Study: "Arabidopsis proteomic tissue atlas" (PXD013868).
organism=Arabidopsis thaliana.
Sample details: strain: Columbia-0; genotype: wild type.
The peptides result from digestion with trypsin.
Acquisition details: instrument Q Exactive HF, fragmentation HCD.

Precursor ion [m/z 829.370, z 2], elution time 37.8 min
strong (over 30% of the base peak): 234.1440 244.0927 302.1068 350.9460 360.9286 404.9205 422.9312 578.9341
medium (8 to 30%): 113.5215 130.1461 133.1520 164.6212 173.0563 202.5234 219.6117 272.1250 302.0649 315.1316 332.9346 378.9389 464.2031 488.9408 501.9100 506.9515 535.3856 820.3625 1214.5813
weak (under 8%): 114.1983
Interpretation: (carb)-EAAEGTQVEHVDDSK (0.40)
Measured neutral mass: 1656.725 Da
Ions assigned:
* 244.0927 = b2+
* 234.1440 = y2+
* 1214.5813 = y11+
* 315.1316 = b3+
* 173.0563 = b1+
* 820.3625 = prec-H2O++
* 464.2031 = y4+
* 272.1250 = internal-AAE